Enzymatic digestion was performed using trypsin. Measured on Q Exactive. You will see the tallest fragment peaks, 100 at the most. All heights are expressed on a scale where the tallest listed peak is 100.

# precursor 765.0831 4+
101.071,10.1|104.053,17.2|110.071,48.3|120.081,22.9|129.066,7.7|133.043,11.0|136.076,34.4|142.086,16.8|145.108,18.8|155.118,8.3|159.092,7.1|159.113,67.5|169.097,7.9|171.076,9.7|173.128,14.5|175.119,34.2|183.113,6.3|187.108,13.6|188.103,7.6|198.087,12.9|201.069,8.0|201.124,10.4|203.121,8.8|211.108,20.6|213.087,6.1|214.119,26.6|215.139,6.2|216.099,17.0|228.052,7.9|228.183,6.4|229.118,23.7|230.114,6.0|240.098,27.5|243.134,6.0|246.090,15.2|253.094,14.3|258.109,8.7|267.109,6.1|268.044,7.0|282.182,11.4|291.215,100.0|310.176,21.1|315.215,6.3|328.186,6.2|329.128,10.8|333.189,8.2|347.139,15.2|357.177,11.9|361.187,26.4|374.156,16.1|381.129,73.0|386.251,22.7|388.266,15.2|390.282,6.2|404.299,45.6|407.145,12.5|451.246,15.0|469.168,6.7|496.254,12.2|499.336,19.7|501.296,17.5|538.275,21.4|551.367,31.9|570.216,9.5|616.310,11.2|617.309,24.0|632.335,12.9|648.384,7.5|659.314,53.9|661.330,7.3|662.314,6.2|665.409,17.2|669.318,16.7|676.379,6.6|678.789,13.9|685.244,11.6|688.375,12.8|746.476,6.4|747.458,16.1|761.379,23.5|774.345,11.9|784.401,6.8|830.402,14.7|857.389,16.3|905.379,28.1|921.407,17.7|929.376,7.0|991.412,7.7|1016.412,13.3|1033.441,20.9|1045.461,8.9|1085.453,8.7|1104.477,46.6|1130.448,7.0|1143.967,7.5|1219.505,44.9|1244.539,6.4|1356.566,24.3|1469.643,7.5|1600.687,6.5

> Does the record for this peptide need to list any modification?
The answer is yes: acetylation on the N-terminus.

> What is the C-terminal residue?
Arginine (R)

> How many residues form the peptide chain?
26 residues long.

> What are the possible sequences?
[+42.0106]-VSVMNTVDTSHEDMIHDAQMDYYGTR, 99%

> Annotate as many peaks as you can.
101.071 immonium Q | 104.053 immonium M | 110.071 immonium H | 136.076 immonium Y | 142.086 b1 | 175.119 y1 | 201.124 a2 | 211.108 b2-H2O | 229.118 b2 | 310.176 b3-H2O | 328.186 b3 | 329.128 int. MNT-H2O | 333.189 y3 | 347.139 int. MNT | 469.168 int. SHED | 496.254 y4 | 659.314 y5 | 678.789 y11^2 | 774.345 y6 | 905.379 y7 | 991.412 y16^2 | 1016.412 y8-NH3 | 1033.441 y8 | 1085.453 y18^2 | 1104.477 y9 | 1219.505 y10 | 1356.566 y11 | 1469.643 y12 | 1600.687 y13

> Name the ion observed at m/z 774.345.
You are looking at y6 at m/z 774.345, which corresponds to the last 6 residues (DYYGTR), charge 1+.

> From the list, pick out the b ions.
b1, b2 and b3.